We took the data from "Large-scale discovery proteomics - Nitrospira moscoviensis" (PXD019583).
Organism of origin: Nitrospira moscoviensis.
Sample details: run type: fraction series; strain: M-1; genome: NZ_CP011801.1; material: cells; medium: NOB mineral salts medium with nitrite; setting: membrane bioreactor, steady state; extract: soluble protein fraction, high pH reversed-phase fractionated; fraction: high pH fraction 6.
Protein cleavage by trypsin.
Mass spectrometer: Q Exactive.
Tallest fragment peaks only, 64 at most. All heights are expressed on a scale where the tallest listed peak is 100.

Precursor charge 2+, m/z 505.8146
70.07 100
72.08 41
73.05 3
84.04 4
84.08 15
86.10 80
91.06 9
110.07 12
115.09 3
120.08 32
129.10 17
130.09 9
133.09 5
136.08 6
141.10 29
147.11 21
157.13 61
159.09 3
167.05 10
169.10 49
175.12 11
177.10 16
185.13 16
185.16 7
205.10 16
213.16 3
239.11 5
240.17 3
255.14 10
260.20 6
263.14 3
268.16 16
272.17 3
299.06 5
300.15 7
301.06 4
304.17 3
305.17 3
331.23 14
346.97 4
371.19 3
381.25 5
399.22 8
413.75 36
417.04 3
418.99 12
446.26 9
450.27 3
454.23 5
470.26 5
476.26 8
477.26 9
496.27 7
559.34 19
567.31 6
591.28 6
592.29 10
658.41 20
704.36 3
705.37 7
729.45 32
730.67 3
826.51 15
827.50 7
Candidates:
1) ALPAVLDALK - almost certain, 99%
Chemical formula: C47H83N11O13; Calculated mass: 1009.6172 Da; Matched intensity: 72%; Bonds covered: 8 of 9
What each peak is: immonium P (70.07), immonium V (72.08), immonium K-NH3 (84.08), immonium L/I (86.10), y1-H2O (129.10), y1-NH3 (130.09), PA-CO internal (141.10), y1 (147.11), a2 (157.13), PA internal (169.10), b2 (185.13), VL-CO internal (185.16), VL internal (213.16), y2 (260.20), PAV internal (268.16), LDA internal (300.15), y3 (331.23), LPAV internal (381.25), AVLD internal (399.22), y8++ (413.75), y4 (446.26), PAVLD internal (496.27), y5 (559.34), PAVLDA internal (567.31), y6 (658.41), y7 (729.45), y8 (826.51)